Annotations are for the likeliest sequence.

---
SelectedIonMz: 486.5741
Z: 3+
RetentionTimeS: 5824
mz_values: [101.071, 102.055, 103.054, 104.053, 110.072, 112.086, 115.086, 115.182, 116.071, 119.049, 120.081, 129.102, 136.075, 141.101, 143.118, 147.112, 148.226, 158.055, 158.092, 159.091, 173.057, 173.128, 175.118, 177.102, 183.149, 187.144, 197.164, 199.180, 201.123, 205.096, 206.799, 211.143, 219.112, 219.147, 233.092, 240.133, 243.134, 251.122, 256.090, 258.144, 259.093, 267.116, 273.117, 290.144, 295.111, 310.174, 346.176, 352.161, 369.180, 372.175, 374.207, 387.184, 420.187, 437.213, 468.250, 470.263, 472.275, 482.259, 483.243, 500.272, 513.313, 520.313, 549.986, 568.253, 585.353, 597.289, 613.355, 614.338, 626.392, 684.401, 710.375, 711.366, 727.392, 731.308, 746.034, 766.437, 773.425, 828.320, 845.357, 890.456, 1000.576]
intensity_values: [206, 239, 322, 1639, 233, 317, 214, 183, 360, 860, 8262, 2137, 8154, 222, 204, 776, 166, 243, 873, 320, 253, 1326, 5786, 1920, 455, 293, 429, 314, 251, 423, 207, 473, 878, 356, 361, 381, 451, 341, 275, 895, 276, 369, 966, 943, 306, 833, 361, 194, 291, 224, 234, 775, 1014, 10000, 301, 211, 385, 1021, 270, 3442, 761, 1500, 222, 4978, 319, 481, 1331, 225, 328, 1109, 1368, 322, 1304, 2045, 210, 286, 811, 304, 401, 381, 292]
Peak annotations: 175.118 y(1), 290.144 y(2), 437.213 y(3), 219.112 y(3)^2, 568.253 y(4), 731.308 y(5), 845.357 y(6), 258.144 b(2), 387.184 b(3), 500.272 b(4), 613.355 b(5), 727.392 b(6), 890.456 b(7), 158.092 y(1)-NH3, 273.117 y(2)-NH3, 420.187 y(3)-NH3, 240.133 b(2)-H2O, 369.180 b(3)-H2O, 482.259 b(4)-H2O, 483.243 b(4)-NH3, 710.375 b(6)-NH3, 472.275 a(4), 243.134 internal EL, 259.093 internal EE, 267.116 internal YM-CO, 295.111 internal YM, 372.175 internal EEL, 102.055 E immonium, 104.053 M immonium, 112.086 R-NH3 immonium, 120.081 F immonium, 136.075 Y immonium
Peptide call: KEELLNYMFDR (prob. 99%)
Elemental formula: C65H100N16O20S
Mass error: -1.1 ppm
Matched intensity: 72%
Bond coverage: 9 of 10
Order taken from the database: K1-E2

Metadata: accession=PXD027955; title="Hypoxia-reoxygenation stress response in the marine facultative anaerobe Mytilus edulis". Biological source: Mytilus edulis. Recorded for this sample: material: digestive gland mitochondria; extract: phosphoprotein enrichment; treatment: normoxic control. The peptides come from proteins digested with trypsin. Recorded on Q Exactive.